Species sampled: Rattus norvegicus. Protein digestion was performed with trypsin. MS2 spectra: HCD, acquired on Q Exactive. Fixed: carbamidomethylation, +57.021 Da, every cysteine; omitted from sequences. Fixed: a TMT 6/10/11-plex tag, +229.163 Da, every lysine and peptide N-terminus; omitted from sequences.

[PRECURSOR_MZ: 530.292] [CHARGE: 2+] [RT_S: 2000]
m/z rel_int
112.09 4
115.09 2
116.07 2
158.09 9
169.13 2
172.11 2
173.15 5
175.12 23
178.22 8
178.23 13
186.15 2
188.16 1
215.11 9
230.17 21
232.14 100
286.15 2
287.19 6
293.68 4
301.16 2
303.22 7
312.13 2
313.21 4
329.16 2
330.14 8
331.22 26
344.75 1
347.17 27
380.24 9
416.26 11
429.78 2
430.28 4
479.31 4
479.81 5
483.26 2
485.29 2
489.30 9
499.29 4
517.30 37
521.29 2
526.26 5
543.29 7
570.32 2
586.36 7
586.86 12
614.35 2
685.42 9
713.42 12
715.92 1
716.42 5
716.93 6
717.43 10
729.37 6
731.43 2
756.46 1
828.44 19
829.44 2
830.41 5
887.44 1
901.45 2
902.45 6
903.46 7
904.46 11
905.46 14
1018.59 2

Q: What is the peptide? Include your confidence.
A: TWPVN(+0.98)GR
Reliability: confident

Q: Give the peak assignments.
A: 175.12 -> y1, 232.14 -> y2, 347.17 -> y3, 543.29 -> y5, 729.37 -> y6, 331.22 -> b1, 517.30 -> b2, 614.35 -> b3, 713.42 -> b4, 828.44 -> b5, 158.09 -> y1-NH3, 215.11 -> y2-NH3, 329.16 -> y3-H2O, 330.14 -> y3-NH3, 526.26 -> y5-NH3, 499.29 -> b2-H2O, 303.22 -> a1, 489.30 -> a2, 586.36 -> a3, 685.42 -> a4, 521.29 -> p-H2O^2+, 112.09 -> imm. R-NH3, 230.17 -> cleaved tag